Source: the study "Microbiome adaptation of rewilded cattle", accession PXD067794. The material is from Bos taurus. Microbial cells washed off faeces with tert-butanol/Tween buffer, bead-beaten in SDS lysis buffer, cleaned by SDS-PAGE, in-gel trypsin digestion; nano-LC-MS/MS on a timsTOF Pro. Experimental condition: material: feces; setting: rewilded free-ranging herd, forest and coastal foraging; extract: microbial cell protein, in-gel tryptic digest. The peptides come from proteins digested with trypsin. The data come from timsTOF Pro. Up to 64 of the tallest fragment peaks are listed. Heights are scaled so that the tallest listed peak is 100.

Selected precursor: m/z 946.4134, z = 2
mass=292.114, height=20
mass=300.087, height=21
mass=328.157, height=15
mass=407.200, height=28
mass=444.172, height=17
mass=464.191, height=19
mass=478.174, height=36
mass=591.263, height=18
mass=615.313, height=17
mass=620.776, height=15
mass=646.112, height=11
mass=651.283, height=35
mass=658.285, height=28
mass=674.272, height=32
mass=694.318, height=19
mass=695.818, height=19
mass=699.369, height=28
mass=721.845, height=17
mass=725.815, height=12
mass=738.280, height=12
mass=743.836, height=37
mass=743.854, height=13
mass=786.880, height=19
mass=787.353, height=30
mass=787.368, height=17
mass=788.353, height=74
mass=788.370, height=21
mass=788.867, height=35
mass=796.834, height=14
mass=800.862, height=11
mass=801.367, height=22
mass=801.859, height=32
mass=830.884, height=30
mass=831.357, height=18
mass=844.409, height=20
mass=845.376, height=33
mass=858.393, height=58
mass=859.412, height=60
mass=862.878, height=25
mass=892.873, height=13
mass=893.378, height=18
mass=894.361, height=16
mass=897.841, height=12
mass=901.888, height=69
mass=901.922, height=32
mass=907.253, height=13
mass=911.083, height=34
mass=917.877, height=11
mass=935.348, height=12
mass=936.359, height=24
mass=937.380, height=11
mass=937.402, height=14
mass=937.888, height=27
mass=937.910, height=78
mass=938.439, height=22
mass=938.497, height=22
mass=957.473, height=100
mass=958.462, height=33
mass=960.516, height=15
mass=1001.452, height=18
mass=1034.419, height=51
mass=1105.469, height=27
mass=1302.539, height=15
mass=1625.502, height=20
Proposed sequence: GDRSEELAVNDDLADSDA
Confidence: 0.90
Modifications: none; Formula: C74H118N22O36; Calculated monoisotopic mass: 1890.8079 Da; Intensity explained: 35%; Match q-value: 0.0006; Observed mass: 1890.812 Da; Peptide ends: one end was not made by the enzyme; Residues whose order the peaks leave open: G1-E6, N10-D12, A14-D15, S16-D17
Ion assignments:
292.114  y3
444.172  int(VNDD)
478.174  y5
591.263  y6
651.283  b12++
674.272  b6
787.353  b7
800.862  b15++
858.393  b8
892.873  b17-H2O++
893.378  b17-NH3++
901.888  b17++
935.348  y9
937.402  p-H2O++
937.888  p-NH3++
957.473  b9
1034.419  y10
1105.469  y11